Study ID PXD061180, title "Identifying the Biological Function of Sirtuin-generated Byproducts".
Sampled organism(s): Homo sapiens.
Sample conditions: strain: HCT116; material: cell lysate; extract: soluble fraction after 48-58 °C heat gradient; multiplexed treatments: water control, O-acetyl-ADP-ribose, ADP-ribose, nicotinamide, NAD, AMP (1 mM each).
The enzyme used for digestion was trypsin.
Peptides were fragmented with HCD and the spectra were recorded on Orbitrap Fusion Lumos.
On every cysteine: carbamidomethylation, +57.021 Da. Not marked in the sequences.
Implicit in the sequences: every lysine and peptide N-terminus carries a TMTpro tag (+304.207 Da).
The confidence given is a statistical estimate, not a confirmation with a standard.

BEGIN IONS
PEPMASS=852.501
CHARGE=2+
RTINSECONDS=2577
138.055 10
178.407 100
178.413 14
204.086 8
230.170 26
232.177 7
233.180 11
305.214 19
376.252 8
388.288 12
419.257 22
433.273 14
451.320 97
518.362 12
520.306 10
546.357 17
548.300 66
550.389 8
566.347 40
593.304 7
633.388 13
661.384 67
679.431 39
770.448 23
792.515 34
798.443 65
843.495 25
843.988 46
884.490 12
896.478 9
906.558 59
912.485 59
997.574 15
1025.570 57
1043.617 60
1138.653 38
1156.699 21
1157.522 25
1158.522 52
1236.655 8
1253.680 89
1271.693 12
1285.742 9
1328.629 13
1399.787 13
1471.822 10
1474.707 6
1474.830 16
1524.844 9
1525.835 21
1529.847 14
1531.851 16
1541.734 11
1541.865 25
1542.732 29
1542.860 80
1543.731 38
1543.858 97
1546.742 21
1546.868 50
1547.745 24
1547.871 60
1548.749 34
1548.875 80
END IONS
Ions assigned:
451.320  y1
566.347  y2
679.431  y3
792.515  y4
906.558  y5
1043.617  y6
1156.699  y7
1285.742  y8
419.257  b1
548.300  b2
661.384  b3
798.443  b4
912.485  b5
1025.570  b6
1138.653  b7
1253.680  b8
1236.655  b8-NH3
520.306  a2
633.388  a3
770.448  a4
884.490  a5
997.574  a6
843.495  p-H2O^2+
843.988  p-NH3^2+
305.214  intact tag
Leading candidate: NELHNLLDK
Posterior probability: 0.99
Other possibilities: -
Modifications: only the fixed ones
Molecular formula: C63[13C]14H128N16[15N]4O22
Explained intensity: 49%
Backbone bonds with an ion: 8 of 8
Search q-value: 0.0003
Observed mass: 1702.987 Da